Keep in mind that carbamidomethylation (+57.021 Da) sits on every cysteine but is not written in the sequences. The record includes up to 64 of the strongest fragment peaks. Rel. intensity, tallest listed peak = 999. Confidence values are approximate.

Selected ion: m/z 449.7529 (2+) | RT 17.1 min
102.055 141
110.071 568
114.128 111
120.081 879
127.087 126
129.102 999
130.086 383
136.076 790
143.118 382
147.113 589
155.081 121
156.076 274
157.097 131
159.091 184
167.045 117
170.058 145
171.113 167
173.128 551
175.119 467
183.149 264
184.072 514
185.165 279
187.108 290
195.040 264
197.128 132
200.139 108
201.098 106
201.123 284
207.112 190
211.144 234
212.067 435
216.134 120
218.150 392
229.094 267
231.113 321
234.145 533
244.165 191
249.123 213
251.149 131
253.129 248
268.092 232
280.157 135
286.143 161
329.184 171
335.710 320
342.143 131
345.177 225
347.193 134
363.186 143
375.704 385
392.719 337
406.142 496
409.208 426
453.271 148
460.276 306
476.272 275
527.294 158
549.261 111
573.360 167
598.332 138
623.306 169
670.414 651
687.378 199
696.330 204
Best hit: NNPLLEAK
Estimated probability: 0.99
Modifications: none
Formula: C39H67N11O13
Calculated mass: 897.4920 Da
Precursor error: -0.8 ppm
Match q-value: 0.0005
Observed mass: 897.491 Da
Labelled peaks: 129.102: y1-H2O | 670.414: y6 | 147.113: y1 | 212.067: b2-NH3 | 218.150: y2 | 130.086: y1-NH3 | 335.710: y6(2+) | 460.276: y4 | 201.123: y2-NH3 | 229.094: b2 | 329.184: y3-H2O | 573.360: y5 | 453.271: internal-PLLE | 102.055: imm(E) | 347.193: y3 | 200.139: y2-H2O | 201.098: a2

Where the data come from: Sample source (organism): Arabidopsis thaliana. Experimental condition: material: anthers; time: flower stage 12-15; genotype: wild type; extract: anti-FLAG immunoprecipitation. The protease here was trypsin. Peptides were fragmented with HCD and the spectra were recorded on LTQ.